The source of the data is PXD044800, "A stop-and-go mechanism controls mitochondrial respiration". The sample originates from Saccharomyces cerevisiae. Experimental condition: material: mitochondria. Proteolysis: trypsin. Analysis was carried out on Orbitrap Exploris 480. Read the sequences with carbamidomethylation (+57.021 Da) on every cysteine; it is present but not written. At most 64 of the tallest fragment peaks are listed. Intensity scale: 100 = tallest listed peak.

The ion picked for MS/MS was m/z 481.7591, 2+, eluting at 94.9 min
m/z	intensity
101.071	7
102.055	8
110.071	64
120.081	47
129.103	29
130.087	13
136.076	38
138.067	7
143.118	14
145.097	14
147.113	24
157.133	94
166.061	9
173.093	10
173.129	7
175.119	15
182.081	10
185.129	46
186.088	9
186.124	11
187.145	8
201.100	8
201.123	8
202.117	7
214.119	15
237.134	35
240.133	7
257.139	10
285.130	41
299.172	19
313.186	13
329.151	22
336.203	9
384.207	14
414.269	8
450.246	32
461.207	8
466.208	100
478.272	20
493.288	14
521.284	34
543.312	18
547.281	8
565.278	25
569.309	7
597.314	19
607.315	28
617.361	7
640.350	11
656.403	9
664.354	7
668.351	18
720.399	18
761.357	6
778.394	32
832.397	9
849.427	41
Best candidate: IANVVHFY, probability 99%
Modifications: none
Elemental formula: C47H67N11O11
Calculated monoisotopic mass: 961.5022 Da
Share of listed intensity explained: 59%
Bonds covered: 7 of 7
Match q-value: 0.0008
From protein: ATP synthase subunit f, mitochondrial (ATP17, Q06405)
Location: 30-37
Taxon: Saccharomyces cerevisiae
Observed mass: 961.504 Da
Cleavage: one end was not made by the enzyme
Residues whose order the peaks leave open: none
Marked peaks: y3+ at 466.208, a2+ at 157.133, immonium H at 110.071, immonium F at 120.081, b2+ at 185.129, y7+ at 849.427, immonium Y at 136.076, int(VH) at 237.134, y6+ at 778.394, int(NVVH) at 450.246, y4+ at 565.278, y2+ at 329.151, b3+ at 299.172, int(NV) at 214.119, int(VHF) at 384.207, int(NVV) at 313.186, int(NV-CO) at 186.124, y1+ at 182.081, int(VVH) at 336.203, y7-NH3+ at 832.397, int(AN) at 186.088, y6-NH3+ at 761.357